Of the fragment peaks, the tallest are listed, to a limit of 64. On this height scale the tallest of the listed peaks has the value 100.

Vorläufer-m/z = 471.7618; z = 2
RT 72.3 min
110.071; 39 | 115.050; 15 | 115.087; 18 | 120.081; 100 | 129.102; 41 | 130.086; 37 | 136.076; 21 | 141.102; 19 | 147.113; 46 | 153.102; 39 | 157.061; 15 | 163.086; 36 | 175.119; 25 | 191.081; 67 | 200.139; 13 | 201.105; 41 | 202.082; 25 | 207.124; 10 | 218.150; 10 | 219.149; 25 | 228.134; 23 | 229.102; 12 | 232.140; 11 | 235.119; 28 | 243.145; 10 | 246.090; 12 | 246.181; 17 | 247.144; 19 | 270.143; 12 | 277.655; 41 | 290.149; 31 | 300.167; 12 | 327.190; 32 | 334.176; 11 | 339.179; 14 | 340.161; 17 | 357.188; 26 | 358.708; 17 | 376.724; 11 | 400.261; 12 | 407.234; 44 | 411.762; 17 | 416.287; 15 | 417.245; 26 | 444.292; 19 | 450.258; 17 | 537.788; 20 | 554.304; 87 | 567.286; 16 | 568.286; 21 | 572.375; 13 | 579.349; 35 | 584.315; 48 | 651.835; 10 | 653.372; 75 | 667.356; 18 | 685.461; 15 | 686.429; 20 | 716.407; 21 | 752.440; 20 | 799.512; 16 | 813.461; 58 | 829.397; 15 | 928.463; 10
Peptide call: (carb)-FVVHIER, 85%
Elemental formula: C43H67N13O11; Error: +0.8 ppm; Cleavages seen: 5 of 6; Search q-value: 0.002; From protein: Ribosomal protein l24 (A0A0F7SYS0); Location: 77-83; Precursor neutral mass: 941.509 Da; Residues whose order the peaks leave open: I5-E6
Peak labels: 120.081 = imm F; 554.304 = y4; 653.372 = y5; 191.081 = b1; 277.655 = y4++; 110.071 = imm H; 163.086 = a1; 327.190 = y5++; 290.149 = b2; 417.245 = y3; 175.119 = y1; 752.440 = y6; 376.724 = y6++

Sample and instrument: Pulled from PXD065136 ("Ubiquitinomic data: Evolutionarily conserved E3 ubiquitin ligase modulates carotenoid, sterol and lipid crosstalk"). Sample from Phaffia rhodozyma. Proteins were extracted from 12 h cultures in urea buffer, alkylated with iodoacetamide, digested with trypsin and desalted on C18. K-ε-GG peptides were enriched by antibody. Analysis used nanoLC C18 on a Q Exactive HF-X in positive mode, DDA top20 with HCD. The sample: strain: CBS 6938; genotype: wild type; material: cells; time: 12 h culture; extract: K-ε-GG ubiquitin remnant peptide enrichment. Enzyme: trypsin. Instrument used: Q Exactive HF-X. Fragmentation used: HCD.